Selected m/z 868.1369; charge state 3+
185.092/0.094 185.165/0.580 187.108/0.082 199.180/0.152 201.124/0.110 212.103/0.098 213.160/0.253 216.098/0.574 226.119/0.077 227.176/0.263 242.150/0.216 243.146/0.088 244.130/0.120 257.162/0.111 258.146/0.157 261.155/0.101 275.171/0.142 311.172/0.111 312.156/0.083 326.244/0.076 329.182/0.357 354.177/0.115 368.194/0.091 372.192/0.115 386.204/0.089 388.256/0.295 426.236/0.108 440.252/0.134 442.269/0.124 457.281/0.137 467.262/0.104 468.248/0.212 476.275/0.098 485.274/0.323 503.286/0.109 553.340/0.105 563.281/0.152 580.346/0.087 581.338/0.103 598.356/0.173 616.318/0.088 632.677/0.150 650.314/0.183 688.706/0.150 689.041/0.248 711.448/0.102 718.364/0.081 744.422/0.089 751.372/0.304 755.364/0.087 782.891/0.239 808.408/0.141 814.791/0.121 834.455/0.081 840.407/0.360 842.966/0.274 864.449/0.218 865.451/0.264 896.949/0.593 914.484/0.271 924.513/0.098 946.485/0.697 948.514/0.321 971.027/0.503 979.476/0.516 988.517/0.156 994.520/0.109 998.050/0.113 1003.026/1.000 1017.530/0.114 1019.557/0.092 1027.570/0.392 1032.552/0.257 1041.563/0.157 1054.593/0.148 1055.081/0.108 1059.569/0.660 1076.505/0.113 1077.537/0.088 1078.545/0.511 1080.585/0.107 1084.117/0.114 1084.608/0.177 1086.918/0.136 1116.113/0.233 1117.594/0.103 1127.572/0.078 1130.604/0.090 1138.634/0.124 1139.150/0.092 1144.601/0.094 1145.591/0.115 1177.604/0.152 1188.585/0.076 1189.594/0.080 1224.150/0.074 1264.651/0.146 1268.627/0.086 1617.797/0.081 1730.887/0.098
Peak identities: 275.171: y2 +QK, 388.256: y3 +L, 503.286: y4 +D, 744.422: y6 +LQ, 988.517: y8 +PM[+15.9949], 1144.601: y9 +R, 718.364: y11++ +QY, 782.891: y12++ +E, 840.407: y13++ +D, 896.949: y14++ +L, 946.485: y15++ +V, 1003.026: y16++ +L, 1059.569: y17++ +I, 1116.113: y18++ +L, 244.130: b3 +GVS, 372.192: b4 +Q, 485.274: b5 +L, 598.356: b6 +I, 711.448: b7 +L, 257.162: y2-H2O, 258.146: y2-NH3, 924.513: y8-CH4SO, 1127.572: y9-NH3, 808.408: y13-CH4SO++, 914.484: y15-CH4SO++, 971.027: y16-CH4SO++, 994.520: y16-NH3++, 1027.570: y17-CH4SO++, 1084.117: y18-CH4SO++, 226.119: b3-H2O, 354.177: b4-H2O, 467.262: b5-H2O, 468.248: b5-NH3, 580.346: b6-H2O, 581.338: b6-NH3, 1041.563: b18-H2O++, 311.172: int(SQL-H2O), 326.244: int(ILV), 329.182: int(SQL), 442.269: int(SQLI)
Proposed sequence: GVSQLILVLDEQYRPM[+15.9949]LQDLQK [secure, 99%]
Calculated mass: 2601.3836 Da; Share of listed intensity explained: 48%; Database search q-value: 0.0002; Protein: 2-C-methyl-D-erythritol 4-phosphate cytidylyltransferase, chloroplastic (CMS, D7G3Q7); Species: Ectocarpus siliculosus; Neutral mass: 2601.389 Da; Residues the ladder does not order: G1-S3, Q12-Y13, P15-M16, L17-Q18, Q21-K22

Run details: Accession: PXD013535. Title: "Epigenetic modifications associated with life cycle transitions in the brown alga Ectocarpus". This sample is of Ectocarpus siliculosus origin. Conditions of this sample: strain: Ec32; material: histones from isolated nuclei; extract: acid-extracted histones, SDS-PAGE gel band, protease digest. Protease for the digest: trypsin. Note that the data were acquired on Q Exactive HF-X with HCD fragmentation.